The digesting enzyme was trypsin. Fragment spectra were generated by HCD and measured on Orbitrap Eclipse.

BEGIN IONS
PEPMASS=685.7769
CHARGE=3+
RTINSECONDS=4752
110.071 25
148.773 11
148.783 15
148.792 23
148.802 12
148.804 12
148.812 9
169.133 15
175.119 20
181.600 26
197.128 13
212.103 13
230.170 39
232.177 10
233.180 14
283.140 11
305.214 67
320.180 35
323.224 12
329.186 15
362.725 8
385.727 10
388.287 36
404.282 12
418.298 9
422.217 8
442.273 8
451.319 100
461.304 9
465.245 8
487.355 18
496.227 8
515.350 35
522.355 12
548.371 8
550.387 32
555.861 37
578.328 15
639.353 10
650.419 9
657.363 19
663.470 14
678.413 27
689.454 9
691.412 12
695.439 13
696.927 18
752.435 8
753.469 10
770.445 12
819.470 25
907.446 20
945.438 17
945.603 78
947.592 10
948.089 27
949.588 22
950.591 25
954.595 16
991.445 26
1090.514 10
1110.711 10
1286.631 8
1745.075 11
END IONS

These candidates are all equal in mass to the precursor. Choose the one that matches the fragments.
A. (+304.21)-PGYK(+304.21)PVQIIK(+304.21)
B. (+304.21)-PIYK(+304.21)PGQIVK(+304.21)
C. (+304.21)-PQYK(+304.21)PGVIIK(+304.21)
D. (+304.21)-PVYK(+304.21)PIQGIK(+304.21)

Choice B, (+304.21)-PIYK(+304.21)PGQIVK(+304.21). Series b and y, matched ions: 1 for A, 11 for B, 1 for C and 1 for D.

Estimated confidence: 99%
Peak identities: PGQ internal 283.140 | whole tag 305.214 | y1+ 451.319 | a2+ 487.355 | b2+ 515.350 | y2+ 550.387 | b4++ 555.861 | a3+ 650.419 | y3+ 663.470 | b3+ 678.413 | y7++ 689.454 | b7++ 696.927 | b8++ 753.469 | y6+ 945.603 | b4+ 1110.711